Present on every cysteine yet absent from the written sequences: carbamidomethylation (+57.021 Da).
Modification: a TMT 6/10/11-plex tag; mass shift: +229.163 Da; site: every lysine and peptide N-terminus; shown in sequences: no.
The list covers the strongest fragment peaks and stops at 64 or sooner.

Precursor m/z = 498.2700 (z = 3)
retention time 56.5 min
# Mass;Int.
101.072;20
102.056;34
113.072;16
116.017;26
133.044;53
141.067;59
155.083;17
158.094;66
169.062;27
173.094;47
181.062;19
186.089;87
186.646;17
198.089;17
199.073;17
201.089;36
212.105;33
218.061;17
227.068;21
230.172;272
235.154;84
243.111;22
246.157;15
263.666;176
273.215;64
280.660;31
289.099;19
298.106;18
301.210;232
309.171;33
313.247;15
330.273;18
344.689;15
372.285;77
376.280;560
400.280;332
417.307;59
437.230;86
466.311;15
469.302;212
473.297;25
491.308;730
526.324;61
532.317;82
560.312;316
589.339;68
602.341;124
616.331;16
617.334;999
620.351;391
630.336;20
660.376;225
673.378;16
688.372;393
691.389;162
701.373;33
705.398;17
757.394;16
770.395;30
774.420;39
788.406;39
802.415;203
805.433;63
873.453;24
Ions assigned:
y1	376.280
y2	491.308
y2++	246.157
y3	620.351
y4	691.389
y5	805.433
b1	301.210
b2	400.280
b3	560.312
b4	617.334
b5	688.372
b6	802.415
b7	873.453
y2-H2O	473.297
y3-H2O	602.341
y4-H2O	673.378
y5-NH3	788.406
a1	273.215
a2	372.285
a3	532.317
a4	589.339
a5	660.376
a6	774.420
internal AN-CO	158.094
internal AE-CO	173.094
internal AN	186.089
internal AE	201.089
internal CG	218.061
internal GAN	243.111
internal CGA	289.099
imm(E)	102.056
imm(C(cam))	133.044
intact tag	230.172
Call: AVCGANAEDK (99%)
Monoisotopic mass: 1491.7757 Da | Precursor error: +8.3 ppm | Matched intensity: 82% | Bond coverage: 9 of 9 | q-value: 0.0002 | Protein: Proline--tRNA ligase (proS, B8FR28) | Residues: 358-367 | Taxon: Desulfitobacterium hafniense | Stretches of unproven order: none

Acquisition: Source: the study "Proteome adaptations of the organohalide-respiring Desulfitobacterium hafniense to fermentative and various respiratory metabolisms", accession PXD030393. The sample was taken from Desulfitobacterium hafniense DCB-2. Conditions of this sample: strain: DCB-2; material: cells; extract: OFF-Gel peptide fraction; fraction: 02. Digestion enzyme: trypsin. Spectra were acquired by HCD fragmentation; the instrument was Orbitrap Fusion Lumos.